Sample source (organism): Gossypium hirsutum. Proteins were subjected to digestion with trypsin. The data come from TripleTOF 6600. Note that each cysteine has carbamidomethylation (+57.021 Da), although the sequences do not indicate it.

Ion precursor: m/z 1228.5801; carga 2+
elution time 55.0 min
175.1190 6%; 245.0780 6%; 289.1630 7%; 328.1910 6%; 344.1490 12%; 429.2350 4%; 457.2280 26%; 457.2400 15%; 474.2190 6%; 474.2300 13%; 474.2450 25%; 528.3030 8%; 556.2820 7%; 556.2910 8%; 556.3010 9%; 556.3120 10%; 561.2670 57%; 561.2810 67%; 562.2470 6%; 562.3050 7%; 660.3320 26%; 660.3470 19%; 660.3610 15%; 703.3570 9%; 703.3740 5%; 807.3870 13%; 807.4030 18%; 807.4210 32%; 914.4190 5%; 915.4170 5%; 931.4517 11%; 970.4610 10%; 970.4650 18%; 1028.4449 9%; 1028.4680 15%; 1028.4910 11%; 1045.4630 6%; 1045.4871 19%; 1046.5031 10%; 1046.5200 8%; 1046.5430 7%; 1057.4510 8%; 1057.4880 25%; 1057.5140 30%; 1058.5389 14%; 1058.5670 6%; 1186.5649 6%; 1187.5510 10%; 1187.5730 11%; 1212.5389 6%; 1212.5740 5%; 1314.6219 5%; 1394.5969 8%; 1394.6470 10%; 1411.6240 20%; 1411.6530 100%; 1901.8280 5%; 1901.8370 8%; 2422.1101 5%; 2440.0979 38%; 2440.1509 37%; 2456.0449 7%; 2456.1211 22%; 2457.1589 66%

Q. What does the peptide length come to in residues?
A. Number of residues: 21.

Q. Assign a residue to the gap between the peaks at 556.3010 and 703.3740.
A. The gap is 147.0730, which matches phenylalanine (F), residue mass 147.0684.

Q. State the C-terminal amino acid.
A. Arginine (R).

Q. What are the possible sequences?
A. LVDEVFNNNPQESYFVSGQNR (0.99)

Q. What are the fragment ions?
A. 1411.6530 (y12), 561.2670 (y5), 1057.5140 (y9), 457.2280 (b4), 474.2450 (y4), 1045.4871 (b9), 660.3470 (y6), 807.4030 (y7), 970.4650 (y8), 1028.4680 (b9-NH3), 344.1490 (internal-VDE), 931.4517 (b8), 1394.6470 (y12-NH3), 556.3010 (b5), 528.3030 (a5), 289.1630 (y2), 328.1910 (b3), 1186.5649 (y10), 175.1190 (y1), 1314.6219 (y11), 915.4170 (b8-NH3 isotope), 914.4190 (b8-NH3), 703.3740 (b6), 429.2350 (a4)

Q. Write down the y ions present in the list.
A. y1, y2, y4, y5, y6, y7, y8, y9, y10, y11 and y12.

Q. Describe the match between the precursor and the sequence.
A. From the calculated m/z, 1228.5775, an error of +2.1 ppm follows.

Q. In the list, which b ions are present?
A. b3, b4, b5, b6, b8 and b9.

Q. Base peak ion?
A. The peak at m/z 1411.6530 belongs to y12, i.e. the last 12 residues (PQESYFVSGQNR), charge 1+.